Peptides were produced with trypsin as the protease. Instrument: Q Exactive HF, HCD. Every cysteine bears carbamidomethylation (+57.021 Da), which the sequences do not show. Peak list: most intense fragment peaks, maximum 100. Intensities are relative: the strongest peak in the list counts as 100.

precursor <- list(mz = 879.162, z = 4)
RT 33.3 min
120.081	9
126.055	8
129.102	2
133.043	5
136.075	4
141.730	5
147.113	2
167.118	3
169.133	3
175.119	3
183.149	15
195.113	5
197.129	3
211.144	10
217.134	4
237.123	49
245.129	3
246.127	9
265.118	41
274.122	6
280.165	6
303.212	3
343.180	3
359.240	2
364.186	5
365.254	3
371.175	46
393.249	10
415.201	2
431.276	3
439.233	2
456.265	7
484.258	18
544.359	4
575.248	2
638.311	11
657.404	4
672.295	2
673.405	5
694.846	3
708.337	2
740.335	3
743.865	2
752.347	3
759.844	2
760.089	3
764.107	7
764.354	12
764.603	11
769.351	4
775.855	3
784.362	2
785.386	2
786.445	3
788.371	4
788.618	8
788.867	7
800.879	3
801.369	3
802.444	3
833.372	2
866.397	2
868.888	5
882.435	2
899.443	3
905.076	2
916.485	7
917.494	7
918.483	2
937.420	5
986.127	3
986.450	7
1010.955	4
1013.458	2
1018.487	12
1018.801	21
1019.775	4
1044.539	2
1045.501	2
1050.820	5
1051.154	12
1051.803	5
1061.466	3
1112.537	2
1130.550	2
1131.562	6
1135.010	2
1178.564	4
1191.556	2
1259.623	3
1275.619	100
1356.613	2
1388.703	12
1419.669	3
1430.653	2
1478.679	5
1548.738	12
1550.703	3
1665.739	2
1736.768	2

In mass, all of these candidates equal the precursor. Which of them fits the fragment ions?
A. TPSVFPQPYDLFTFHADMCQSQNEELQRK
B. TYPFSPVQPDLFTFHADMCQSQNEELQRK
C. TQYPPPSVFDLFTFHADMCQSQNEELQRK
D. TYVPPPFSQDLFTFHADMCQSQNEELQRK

Option D: TYVPPPFSQDLFTFHADMCQSQNEELQRK.

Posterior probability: 99%
Matched peaks: 120.081 immonium F, 129.102 y1-H2O, 133.043 immonium C(cam), 136.075 immonium Y, 147.113 y1, 237.123 a2, 265.118 b2, 303.212 y2, 364.186 b3, 431.276 y3, 439.233 int(PPPF), 544.359 y4, 575.248 int(PFSQD), 672.295 int(PPFSQD), 673.405 y5, 775.855 y12++, 788.371 y26++++, 788.618 y26++++ iso1, 788.867 y26++++ iso2, 802.444 y6, 833.372 y13++, 868.888 y14++, 916.485 y7, 917.494 y7 iso1, 937.420 y15++, 986.127 y24+++, 1010.955 y16++, 1044.539 y8, 1050.820 y26+++, 1051.154 y26+++ iso1, 1061.466 y17++, 1131.562 y9, 1135.010 y18++, 1191.556 y19++, 1259.623 y10, 1356.613 b23++, 1419.669 y11, 1478.679 y24++, 1550.703 y12, 1665.739 y13, 1736.768 y14